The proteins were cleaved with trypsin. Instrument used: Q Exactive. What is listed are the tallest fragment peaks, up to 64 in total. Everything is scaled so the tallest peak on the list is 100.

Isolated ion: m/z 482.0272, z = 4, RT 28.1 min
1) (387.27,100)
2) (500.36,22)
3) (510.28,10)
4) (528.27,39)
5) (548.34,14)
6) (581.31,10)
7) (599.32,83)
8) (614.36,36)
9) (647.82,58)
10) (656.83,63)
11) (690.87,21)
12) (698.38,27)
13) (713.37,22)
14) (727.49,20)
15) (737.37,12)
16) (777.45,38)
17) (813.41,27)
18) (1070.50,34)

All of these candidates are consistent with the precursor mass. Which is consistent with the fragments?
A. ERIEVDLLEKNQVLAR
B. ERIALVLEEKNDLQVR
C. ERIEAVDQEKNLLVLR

The peptide is ERIEAVDQEKNLLVLR (C). Matched b and y ions stand at 1 for A, 0 for B and 11 for C.

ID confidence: firm
Peak annotations: y3 (387.27), b5 (599.32), b11 2+ (656.83), b11-H2O 2+ (647.82), b4 (528.27), y10 2+ (614.36), b9 (1070.50), b7 (813.41), b6 (698.38), b12 2+ (713.37), y4 (500.36), y6 (727.49), y9-NH3 2+ (548.34), b5-H2O (581.31), b4-H2O (510.28)